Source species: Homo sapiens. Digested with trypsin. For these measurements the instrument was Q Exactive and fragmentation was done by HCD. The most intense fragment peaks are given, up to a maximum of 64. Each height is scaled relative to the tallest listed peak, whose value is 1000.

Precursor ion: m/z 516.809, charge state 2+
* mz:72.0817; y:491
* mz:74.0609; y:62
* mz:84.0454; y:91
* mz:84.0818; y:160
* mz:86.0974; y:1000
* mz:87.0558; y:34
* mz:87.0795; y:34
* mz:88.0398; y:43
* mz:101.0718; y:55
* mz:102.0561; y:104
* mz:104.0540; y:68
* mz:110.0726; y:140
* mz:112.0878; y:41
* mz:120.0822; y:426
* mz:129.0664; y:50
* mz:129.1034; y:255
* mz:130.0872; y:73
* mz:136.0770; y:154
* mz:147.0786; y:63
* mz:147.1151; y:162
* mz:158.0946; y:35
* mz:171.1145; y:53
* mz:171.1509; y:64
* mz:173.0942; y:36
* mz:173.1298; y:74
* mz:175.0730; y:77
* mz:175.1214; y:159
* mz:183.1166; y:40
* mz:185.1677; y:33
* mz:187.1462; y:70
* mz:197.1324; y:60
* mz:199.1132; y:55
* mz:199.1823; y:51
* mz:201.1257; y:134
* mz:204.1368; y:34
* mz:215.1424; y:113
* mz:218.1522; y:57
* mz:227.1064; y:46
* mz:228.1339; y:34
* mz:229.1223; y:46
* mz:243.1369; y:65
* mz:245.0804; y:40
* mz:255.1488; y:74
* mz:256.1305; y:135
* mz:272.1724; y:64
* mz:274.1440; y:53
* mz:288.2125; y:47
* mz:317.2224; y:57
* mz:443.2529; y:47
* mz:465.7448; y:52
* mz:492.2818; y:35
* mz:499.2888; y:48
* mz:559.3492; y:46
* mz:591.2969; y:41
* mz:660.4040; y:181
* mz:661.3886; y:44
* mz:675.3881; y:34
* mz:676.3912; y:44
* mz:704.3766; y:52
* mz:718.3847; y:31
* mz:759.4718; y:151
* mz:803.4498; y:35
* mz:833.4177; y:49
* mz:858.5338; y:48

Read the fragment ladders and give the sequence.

Converting the precursor at m/z 516.809 (2+) to neutral mass gives 1031.603 Da.

y ions in order from the C-terminus, measured from water plus a proton (19.018):
y1 147.1151: +128.0973 = K
y2 218.1522: +71.0371 = A
y3 317.2224: +99.0702 = V
y5 559.3492: +242.1268 = a mass that would fit E + L/I, or K + N
y6 660.4040: +101.0548 = T
y7 759.4718: +99.0678 = V
y8 858.5338: +99.0620 = V
Subtracting the last y ion from MH+: 174.08 = a mass that would fit S + S

b series, N-terminal residue first, counted from a proton (1.007):
b2 175.0730: +174.0657 = a mass that would fit S + S
b3 274.1440: +99.0710 = V

These steps get as far as <174.0657>VVT<242.1268>VAK, leaving the gaps open.

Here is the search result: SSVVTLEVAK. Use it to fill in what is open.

Gap 174.0657 -> SS (174.064)
Gap 242.1268 -> LE (242.127)
Total: 1031.586 Da calculated, 1031.603 Da from the precursor.

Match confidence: 99%
Ions assigned:
y1	147.1151
y2	218.1522
y3	317.2224
y5	559.3492
y6	660.4040
y7	759.4718
y8	858.5338
b2	175.0730
b3	274.1440
y1-H2O	129.1034
y1-NH3	130.0872
y2-NH3	201.1257
b3-H2O	256.1305
a2	147.0786
internal VA	171.1145
internal TL-CO	187.1462
internal TL-H2O	197.1324
internal TL	215.1424
internal EV	229.1223
internal LE	243.1369
internal VTLE	443.2529
imm V	72.0817
imm T	74.0609
imm E-H2O	84.0454
imm K-NH3	84.0818
imm L/I	86.0974
imm E	102.0561